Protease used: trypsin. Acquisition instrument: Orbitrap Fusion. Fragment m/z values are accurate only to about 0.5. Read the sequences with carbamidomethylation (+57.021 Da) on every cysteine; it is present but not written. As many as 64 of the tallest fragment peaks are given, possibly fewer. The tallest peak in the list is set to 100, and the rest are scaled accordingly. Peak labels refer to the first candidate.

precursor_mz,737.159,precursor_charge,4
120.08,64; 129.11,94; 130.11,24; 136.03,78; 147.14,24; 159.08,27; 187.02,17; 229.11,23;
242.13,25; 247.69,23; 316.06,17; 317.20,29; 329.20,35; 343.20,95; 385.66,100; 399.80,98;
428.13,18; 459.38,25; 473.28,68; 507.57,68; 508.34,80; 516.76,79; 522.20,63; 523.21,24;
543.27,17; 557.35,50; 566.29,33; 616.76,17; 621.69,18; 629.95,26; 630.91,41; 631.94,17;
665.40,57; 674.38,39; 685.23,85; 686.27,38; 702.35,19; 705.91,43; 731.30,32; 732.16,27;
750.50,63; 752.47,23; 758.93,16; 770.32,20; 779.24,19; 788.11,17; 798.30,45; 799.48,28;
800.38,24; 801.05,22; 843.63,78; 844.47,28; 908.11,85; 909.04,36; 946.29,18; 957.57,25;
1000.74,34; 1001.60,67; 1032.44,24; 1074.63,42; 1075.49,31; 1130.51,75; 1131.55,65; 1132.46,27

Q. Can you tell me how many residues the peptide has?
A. 26 residues long.

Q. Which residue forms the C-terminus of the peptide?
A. It is lysine (K).

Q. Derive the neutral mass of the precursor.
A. 2944.607 Da, calculated as (m/z − 1.00728) × 4.

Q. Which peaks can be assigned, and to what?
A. 147.14 (y1) | 317.20 (y3) | 159.08 (y3++) | 1130.51 (y10) | 629.95 (y11++) | 750.50 (y14++) | 843.63 (y16++) | 908.11 (y17++) | 957.57 (y18++) | 1074.63 (y20++) | 522.20 (b4) | 685.23 (b5) | 343.20 (b5++) | 798.30 (b6) | 399.80 (b6++) | 473.28 (b7++) | 1032.44 (b8) | 516.76 (b8++) | 630.91 (b10++) | 674.38 (b11++) | 752.47 (b13++) | 788.11 (b14++) | 229.11 (y2-NH3) | 428.13 (y4-H2O) | 242.13 (a2) | 770.32 (a6) | 566.29 (b9++ or y10++) | 120.08 (immonium F) | 136.03 (immonium Y) | 523.21 (b4 M+1) | 686.27 (b5 M+1) | 799.48 (b6 M+1)

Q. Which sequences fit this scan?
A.
1) IRDHYIFSVESVGALKPDVIFLEAVK (99%)

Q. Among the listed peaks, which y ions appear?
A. y1, y3, y10, y11, y14, y16, y17, y18 and y20.

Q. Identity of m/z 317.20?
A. The ion y3 gives the peak at m/z 317.20; it corresponds to the last 3 residues (AVK), charge 1+.

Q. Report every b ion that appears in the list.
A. b4, b5, b6, b7, b8, b10, b11, b13 and b14.